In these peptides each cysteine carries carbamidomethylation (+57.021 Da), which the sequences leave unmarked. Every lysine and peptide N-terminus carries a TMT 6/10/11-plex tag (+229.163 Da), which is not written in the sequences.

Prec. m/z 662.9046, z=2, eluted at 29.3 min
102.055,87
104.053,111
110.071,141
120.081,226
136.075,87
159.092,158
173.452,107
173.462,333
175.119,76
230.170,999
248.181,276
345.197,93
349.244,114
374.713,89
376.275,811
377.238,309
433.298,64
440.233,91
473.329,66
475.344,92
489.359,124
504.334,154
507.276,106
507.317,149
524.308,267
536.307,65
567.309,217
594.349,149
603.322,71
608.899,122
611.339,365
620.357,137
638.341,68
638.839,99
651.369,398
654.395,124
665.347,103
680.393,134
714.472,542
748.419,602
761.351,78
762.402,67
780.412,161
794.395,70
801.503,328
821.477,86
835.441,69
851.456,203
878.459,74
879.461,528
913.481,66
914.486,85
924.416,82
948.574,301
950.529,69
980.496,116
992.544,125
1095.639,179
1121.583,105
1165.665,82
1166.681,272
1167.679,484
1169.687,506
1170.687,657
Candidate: FFSPLQK
Certainty: 98%
Theoretical neutral mass: 1323.7957 Da | Intensity explained: 35% | Backbone bonds with an ion: 5 of 6 | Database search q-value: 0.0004 | Protein match: 2,4-dienoyl-CoA reductase [(3E)-enoyl-CoA-producing], mitochondrial (DECR1, Q16698) | Residues: 43-49 | Organism: Homo sapiens | Observed mass: 1323.795 Da
Labelled peaks:
y1	376.275
y2	504.334
y4	714.472
y5	801.503
y6	948.574
b1	377.238
b2	524.308
b3	611.339
b5	821.477
a1	349.244
p-NH3^2+	654.395
imm(F)	120.081
whole tag	230.170

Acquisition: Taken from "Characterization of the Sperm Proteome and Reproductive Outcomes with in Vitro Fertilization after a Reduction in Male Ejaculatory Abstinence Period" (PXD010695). The sample was prepared from Homo sapiens. Experimental condition: material: sperm from semen; clinical group: normal. The proteins underwent trypsin digestion. These are HCD spectra acquired on Orbitrap Fusion.